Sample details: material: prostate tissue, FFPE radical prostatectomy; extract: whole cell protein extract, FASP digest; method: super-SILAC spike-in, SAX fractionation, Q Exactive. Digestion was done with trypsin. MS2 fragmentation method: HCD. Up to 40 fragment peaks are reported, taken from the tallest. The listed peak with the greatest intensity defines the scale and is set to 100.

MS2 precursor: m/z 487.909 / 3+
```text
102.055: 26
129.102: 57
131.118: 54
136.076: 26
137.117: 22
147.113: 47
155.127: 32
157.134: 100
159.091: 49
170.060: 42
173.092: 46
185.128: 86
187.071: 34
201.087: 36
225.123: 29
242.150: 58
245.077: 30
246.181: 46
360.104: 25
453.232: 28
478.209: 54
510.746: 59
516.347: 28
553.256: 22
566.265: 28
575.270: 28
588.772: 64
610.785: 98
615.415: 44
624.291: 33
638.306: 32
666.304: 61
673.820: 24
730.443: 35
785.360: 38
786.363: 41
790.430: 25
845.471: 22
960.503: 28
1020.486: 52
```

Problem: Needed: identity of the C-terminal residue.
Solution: K, that is, lysine.

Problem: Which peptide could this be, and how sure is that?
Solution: LQAEN[+0.9840]DASKEEVK 99%

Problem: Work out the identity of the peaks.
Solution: 610.785 = y11^2+, 666.304 = y12-NH3^2+, 510.746 = y9^2+, 242.150 = b2, 129.102 = y1-H2O, 1020.486 = y9, 147.113 = y1, 246.181 = y2, 225.123 = b2-NH3, 575.270 = y10^2+, 453.232 = y8^2+, 566.265 = y10-H2O^2+, 102.055 = immonium E, 790.430 = y7, 360.104 = internal EN[+0.9840]D